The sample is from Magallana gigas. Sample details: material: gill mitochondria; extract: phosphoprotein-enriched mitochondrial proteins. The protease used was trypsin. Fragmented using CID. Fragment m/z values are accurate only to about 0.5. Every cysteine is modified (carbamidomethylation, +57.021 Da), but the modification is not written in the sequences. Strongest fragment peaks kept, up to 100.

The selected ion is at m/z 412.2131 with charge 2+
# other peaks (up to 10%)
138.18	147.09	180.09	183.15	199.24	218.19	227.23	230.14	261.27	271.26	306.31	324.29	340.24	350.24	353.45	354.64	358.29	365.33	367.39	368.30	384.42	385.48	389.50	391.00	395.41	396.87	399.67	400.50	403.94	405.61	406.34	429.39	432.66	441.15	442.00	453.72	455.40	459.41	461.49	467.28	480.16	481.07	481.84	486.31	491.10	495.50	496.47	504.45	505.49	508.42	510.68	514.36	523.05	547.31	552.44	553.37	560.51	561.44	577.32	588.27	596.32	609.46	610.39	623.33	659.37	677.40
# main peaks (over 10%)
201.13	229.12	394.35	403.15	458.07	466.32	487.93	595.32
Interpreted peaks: 201.13 [a2]; 229.12 [b2]; 340.24 [b3-18]; 358.29 [b3]; 365.33 [y3]; 403.15 [p-18(2+)]; 466.32 [y4]; 467.28 [y4+i]; 577.32 [y5-18]; 595.32 [y5]; 596.32 [y5+i]; 677.40 [b6]
Leading candidate: DLETFAK
ID confidence: confident, 99%
Monoisotopic mass: 822.4123 Da
Intensity explained: 62%
Backbone bonds with an ion: 4 of 6
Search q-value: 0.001
Order not shown by the fragments: D1-L2, F5-A6